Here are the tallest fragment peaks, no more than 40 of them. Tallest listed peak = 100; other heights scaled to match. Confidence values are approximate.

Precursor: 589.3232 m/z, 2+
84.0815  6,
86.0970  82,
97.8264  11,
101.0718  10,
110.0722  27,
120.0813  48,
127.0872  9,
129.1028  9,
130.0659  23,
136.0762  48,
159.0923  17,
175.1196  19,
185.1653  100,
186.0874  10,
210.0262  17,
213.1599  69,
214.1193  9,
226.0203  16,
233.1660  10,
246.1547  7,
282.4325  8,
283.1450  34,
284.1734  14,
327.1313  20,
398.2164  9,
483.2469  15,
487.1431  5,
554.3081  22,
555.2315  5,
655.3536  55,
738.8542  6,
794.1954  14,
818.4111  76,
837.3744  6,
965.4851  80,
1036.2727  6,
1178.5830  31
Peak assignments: 84.0815 (K-NH3 immonium) | 86.0970 (L/I immonium) | 110.0722 (H immonium) | 120.0813 (F immonium) | 129.1028 (y1-H2O) | 136.0762 (Y immonium) | 185.1653 (a2) | 213.1599 (b2) | 214.1193 (internal-VN) | 284.1734 (y2) | 398.2164 (y3) | 483.2469 (y8^2+) | 554.3081 (y5) | 655.3536 (y6) | 818.4111 (y7) | 965.4851 (y8)
Interpretation: VLFYTGVNHK
Confidence: 99%
Share of listed intensity explained: 70%; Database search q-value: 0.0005; Protein's organism: Pseudomonas aeruginosa; Order not shown by the fragments: V1-L2, G6-V7, H9-K10

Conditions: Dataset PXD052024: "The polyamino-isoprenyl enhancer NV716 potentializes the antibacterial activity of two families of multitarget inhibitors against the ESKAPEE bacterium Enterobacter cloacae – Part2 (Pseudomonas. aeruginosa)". Sample from Pseudomonas aeruginosa BWHPSA046. Experimental condition: strain: PAO1; material: total cell lysate; extract: streptavidin enrichment of desthiobiotin-clicked proteins. Proteins were digested with trypsin. Spectrometer: Q Exactive Plus. These are deconvoluted peaks, so an ion of higher charge, the precursor included, can appear at its 1+ m/z.